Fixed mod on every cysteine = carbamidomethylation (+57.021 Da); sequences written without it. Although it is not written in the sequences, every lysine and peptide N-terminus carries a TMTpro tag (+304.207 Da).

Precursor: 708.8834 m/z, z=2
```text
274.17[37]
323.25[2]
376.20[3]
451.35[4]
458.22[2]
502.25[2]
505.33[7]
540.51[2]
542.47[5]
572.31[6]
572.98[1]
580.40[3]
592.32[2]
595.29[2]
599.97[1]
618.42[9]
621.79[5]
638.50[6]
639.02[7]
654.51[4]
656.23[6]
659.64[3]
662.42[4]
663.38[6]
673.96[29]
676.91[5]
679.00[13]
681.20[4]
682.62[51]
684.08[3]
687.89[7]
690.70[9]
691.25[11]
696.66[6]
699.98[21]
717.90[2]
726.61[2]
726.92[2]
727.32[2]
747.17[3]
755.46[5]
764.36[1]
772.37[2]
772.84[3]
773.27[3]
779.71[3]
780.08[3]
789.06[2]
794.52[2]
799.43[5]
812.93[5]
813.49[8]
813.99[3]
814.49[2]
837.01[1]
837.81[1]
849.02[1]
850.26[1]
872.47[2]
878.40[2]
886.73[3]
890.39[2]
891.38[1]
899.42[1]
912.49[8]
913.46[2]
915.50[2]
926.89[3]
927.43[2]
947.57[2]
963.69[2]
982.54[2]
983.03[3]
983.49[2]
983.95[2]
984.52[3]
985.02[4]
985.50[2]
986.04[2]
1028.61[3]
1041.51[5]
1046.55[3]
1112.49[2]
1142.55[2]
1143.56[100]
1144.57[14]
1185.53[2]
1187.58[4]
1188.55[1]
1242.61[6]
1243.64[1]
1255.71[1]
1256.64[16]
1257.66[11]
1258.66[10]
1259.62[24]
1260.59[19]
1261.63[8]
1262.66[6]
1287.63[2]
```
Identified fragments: y2 = 274.17; b1 = 376.20; b2 = 505.33; b3 = 618.42; y5 = 662.42; precursor-H2O²⁺ = 699.98; b4 = 755.46; y6 = 799.43; y7 = 912.49; y7 iso1 = 913.46; b5 = 915.50; b6 = 1028.61; y8 = 1041.51; b7 = 1143.56; b7 iso1 = 1144.57; b8 = 1242.61; b8 iso1 = 1243.64
Candidates, best first:
1. AELHCLDVR (0.99)
PTMs: only the fixed ones | Theoretical neutral mass: 1415.7516 Da | Mass error: +0.5 ppm | Explained intensity: 36% | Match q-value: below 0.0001 | Precursor neutral mass: 1415.752 Da

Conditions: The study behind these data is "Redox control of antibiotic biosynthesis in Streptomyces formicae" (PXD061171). Sample source (organism): Streptomyces formicae. Sample conditions: material: whole-cell biomass; medium: SFM agar; time: 5 days growth. Proteolytic enzyme: trypsin. Instrument used: Orbitrap Eclipse. Fragmentation used: CID. Fragment m/z values are accurate only to about 0.5.